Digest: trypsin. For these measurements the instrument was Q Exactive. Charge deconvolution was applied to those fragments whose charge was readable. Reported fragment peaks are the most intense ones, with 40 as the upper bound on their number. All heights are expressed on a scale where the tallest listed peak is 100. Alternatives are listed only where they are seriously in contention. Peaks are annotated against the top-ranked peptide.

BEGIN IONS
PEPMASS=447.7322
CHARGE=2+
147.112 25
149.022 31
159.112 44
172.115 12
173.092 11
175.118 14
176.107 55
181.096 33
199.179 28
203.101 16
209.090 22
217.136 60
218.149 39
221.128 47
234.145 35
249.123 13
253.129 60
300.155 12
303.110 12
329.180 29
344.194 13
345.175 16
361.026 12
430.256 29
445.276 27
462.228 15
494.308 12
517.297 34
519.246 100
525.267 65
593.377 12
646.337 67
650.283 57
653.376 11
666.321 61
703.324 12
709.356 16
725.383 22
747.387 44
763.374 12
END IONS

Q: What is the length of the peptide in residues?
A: It contains 8 residues.

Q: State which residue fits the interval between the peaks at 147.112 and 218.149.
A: Observed 71.037, residue mass 71.037, matched to alanine (A).

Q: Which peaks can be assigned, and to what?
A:
| m/z | ion |
|---|---|
| 147.112 | y(1)+ +K |
| 218.149 | y(2)+ +A |
| 517.297 | y(5)+ +AVE |
| 646.337 | y(6)+ +E |
| 747.387 | y(7)+ +T |
| 249.123 | b(2)+ +FT |
| 329.180 | y(3)-H2O+ |
| 221.128 | a(2)+ |
| 300.155 | internal EAV |

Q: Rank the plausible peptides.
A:
1. FTEAVEAK (98%)

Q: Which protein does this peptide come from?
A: Prohibitin 1 (PHB1, P35232), residues 179 to 186.

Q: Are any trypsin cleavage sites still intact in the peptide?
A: None.